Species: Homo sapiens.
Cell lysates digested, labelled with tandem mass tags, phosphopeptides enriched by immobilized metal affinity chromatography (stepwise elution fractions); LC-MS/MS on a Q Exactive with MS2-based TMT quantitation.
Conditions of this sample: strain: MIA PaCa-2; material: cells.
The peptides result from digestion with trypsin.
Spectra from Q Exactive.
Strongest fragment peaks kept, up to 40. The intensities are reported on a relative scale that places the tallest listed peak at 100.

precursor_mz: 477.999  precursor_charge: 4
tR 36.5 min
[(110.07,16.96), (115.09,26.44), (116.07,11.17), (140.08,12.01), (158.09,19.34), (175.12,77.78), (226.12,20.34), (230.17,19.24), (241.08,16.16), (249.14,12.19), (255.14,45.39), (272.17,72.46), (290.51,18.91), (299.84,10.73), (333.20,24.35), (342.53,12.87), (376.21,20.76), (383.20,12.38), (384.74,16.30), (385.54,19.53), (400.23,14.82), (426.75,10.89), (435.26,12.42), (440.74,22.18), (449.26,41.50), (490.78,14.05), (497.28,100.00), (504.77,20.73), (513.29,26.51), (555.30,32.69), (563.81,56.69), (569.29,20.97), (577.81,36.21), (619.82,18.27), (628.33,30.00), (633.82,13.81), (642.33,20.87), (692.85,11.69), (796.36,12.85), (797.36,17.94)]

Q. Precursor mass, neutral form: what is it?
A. 1907.967 Da; that is (m/z − 1.00728) times 4.

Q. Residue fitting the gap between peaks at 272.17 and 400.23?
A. The gap amounts to 128.06; the matching residue is glutamine (Q) at residue mass 128.06.

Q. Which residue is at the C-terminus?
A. Arginine (R)

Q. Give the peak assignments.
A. {"158.09": "y1-NH3", "175.12": "y1", "226.12": "internal-PQ", "230.17": "whole tag", "249.14": "y4^2", "255.14": "y2-NH3", "272.17": "y2", "299.84": "b5^3", "342.53": "b6^3", "383.20": "y3-NH3", "384.74": "b4^2", "385.54": "b7^3", "400.23": "y3", "440.74": "b5-NH3^2", "449.26": "b5^2", "497.28": "y4", "504.77": "b6-NH3^2", "513.29": "b6^2", "569.29": "b7-NH3^2", "577.81": "b7^2", "633.82": "b8-NH3^2", "642.33": "b8^2"}

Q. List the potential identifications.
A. [+229.1629]-RRPEEQEEEPQPR
Conf.: almost certain